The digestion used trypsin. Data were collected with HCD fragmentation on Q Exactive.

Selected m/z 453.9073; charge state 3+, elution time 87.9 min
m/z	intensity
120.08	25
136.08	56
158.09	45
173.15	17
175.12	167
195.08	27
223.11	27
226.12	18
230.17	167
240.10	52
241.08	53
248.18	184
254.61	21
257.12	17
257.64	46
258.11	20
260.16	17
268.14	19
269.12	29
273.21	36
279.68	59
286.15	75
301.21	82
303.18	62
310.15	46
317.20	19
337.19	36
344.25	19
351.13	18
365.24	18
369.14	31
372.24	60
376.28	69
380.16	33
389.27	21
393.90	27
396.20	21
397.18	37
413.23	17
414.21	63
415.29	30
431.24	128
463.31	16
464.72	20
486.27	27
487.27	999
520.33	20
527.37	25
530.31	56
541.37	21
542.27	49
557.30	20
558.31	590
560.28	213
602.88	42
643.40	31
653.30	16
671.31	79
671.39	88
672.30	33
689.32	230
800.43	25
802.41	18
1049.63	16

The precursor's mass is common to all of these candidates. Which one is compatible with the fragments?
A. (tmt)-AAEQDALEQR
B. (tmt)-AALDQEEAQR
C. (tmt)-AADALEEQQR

Choice C, (tmt)-AADALEEQQR. The number of matched b and y ions is 4 for A, 4 for B and 12 for C.

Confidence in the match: 0.99
What each peak is:
mz,ion
158.09,y1-NH3
175.12,y1
230.17,whole tag
240.10,int. EQ-H2O
257.12,int. QQ
258.11,int. EQ
273.21,a1
286.15,y2-NH3
301.21,b1
303.18,y2
344.25,a2
372.24,b2
413.23,y3-H2O
414.21,y3-NH3
431.24,y3
487.27,b3
530.31,a4
542.27,y4-H2O
558.31,b4
560.28,y4
643.40,a5
671.31,y5-H2O
671.39,b5
689.32,y5
800.43,b6
802.41,y6